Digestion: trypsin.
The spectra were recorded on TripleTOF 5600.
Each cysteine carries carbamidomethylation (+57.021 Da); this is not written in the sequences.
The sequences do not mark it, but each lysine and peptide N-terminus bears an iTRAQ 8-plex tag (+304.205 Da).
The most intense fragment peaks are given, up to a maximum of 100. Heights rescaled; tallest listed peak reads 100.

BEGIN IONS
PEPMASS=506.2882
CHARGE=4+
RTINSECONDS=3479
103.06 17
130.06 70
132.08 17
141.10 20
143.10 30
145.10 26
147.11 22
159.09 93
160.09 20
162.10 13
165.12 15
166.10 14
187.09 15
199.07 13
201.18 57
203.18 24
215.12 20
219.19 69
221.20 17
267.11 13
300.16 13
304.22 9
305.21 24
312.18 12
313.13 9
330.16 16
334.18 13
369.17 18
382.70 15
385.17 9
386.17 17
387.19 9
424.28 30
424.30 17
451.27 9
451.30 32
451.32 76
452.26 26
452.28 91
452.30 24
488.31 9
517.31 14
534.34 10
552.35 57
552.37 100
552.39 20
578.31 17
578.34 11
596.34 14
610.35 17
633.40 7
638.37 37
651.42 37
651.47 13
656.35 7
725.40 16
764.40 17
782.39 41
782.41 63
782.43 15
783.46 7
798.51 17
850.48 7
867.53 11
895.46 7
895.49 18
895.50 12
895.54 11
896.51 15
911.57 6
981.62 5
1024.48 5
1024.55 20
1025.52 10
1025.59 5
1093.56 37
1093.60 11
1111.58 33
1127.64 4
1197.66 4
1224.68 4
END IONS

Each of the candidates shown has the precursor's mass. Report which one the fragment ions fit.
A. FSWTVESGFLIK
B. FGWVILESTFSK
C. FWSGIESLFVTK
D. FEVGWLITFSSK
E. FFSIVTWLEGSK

Best fit: C

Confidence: almost certain, 99%
Peak labels: y2+ = 552.37 | imm(W) = 159.09 | b1+ = 452.28 | y1+ = 451.32 | b4+ = 782.41 | b7-H2O+ = 1093.56 | b2+ = 638.37 | b7+ = 1111.58 | a1+ = 424.28 | tag ion = 305.21 | imm(W) iso1 = 160.09 | b6+ = 1024.55 | y4+ = 798.51 | b4-H2O+ = 764.40 | b3+ = 725.40 | b5+ = 895.50 | y5+ = 911.57 | b8+ = 1224.68 | y7+ = 1127.64